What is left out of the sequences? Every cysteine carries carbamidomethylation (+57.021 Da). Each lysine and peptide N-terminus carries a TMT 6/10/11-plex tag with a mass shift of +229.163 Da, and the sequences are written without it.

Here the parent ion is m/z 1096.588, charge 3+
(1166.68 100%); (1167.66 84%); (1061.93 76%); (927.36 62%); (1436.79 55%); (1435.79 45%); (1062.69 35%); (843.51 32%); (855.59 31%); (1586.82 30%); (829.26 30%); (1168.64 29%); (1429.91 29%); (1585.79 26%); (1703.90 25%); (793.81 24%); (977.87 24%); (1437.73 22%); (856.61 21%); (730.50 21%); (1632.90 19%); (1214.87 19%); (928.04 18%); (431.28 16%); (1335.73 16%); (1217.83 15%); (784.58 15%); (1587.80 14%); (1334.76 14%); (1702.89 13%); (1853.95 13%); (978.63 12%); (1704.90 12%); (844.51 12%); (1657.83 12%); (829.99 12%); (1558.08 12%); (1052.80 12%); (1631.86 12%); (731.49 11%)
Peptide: VQPVMAPDVPATPVAPTESQTVLDALQQR - strong, 90%
Formula: C141[13C]4H240N37[15N]O46S; Share of listed intensity explained: 66%; Species: Homo sapiens; Residues the ladder does not order: V1-A6, P7-V9, P10-A11, P13-V14, P16-V22, D24-L26, Q27-R29
Annotation:
  431.28 y3
  730.50 y6
  843.51 y7
  1585.79 y14
  793.81 y14 2+
  829.26 y15 2+
  927.36 y17 2+
  977.87 y18 2+
  1061.93 y20 2+
  855.59 b6
  1166.68 b9
  1334.76 b11
  1435.79 b12
  1631.86 b14
  1702.89 b15
  1052.80 y20-H2O 2+
  784.58 b5 or y14-H2O 2+
  731.49 y6 isotope
  844.51 y7 isotope
  856.61 b6 isotope
  1167.66 b9 isotope
  1586.82 y14 isotope

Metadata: Sample species: Homo sapiens. The proteins underwent trypsin digestion. Spectra were recorded on Orbitrap Fusion Lumos using CID fragmentation. Fragments were measured at unit resolution, so match them within 0.5 m/z.